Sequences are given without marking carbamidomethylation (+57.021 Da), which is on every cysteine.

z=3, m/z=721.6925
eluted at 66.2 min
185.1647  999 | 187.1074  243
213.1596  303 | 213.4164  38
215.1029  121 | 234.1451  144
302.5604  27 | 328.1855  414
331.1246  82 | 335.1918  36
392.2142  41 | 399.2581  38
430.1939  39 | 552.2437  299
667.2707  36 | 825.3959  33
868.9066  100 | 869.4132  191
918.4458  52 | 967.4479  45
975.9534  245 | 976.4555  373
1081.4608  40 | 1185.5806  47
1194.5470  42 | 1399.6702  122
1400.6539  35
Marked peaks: 234.15 (y2), 335.19 (y3), 392.21 (y4), 552.24 (y5), 667.27 (y6), 1081.46 (y9), 1194.55 (y10), 825.40 (y14++), 868.91 (y15++), 918.45 (y16++), 975.95 (y17++), 213.16 (b2), 328.19 (b3), 967.45 (y17-NH3++), 185.16 (a2), 187.11 (internal-VS), 215.10 (internal-VD), 331.12 (internal-SQD), 430.19 (internal-DVSQ), 869.41 (y15++ 13C), 976.46 (y17++ 13C)
Shortlist:
* LVDVSQDVIIREEDCGTSK [99%]
Chemical formula: C89H151N25O35S
Calculated monoisotopic mass: 2162.0525 Da
Mass error: +1.5 ppm
Cleavages seen: 11 of 18
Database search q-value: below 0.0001
Precursor neutral mass: 2162.056 Da
Residues whose order the peaks leave open: L1-V2, Q6-I9, R11-E13, S18-K19

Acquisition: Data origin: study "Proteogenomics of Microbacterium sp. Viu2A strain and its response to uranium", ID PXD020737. Source species: Microbacterium sp. Conditions of this sample: strain: Viu2A. The proteins were cleaved with trypsin. Data were collected on Q Exactive HF.